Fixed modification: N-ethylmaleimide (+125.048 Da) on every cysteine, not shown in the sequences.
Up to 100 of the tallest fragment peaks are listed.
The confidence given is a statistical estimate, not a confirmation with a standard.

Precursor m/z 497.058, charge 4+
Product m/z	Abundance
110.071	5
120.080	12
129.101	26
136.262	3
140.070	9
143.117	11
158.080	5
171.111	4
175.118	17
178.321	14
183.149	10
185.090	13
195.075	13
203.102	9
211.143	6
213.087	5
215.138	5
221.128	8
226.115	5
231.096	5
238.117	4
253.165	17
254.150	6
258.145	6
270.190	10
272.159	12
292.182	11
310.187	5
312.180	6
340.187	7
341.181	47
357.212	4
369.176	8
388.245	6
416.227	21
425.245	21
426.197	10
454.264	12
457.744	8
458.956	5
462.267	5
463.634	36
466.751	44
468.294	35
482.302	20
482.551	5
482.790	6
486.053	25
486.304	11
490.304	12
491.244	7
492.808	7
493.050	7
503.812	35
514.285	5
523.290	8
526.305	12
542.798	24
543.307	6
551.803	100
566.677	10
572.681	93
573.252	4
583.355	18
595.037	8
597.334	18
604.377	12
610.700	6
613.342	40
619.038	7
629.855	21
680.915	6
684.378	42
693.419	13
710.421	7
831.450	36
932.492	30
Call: LRPTELLRPAVRPPTIR
Match probability: 99%
Lower-ranked matches: none in contention
Chemical formula: C89H157N29O22
Share of listed intensity explained: 31%
Termini: one end was not made by the enzyme
Assignments:
175.118,y1
253.165,b2-NH3
270.190,b2
292.182,y5²⁺
388.245,y10³⁺
463.634,y12³⁺
468.294,b4
486.304,y4
490.304,b8²⁺
492.808,precursor-NH3⁴⁺
503.812,y9²⁺
566.677,b15³⁺
572.681,y15³⁺
583.355,y5
597.334,b5
604.377,b16³⁺
693.419,b12-NH3²⁺
710.421,b6

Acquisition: The study covers Yarrowia lipolytica and Rhodotorula toruloides. Conditions of this sample: strain: IFO0880; material: cells; method: label-free data-dependent acquisition, Orbitrap Fusion Lumos. Protease used: trypsin. Method used for fragmentation: HCD.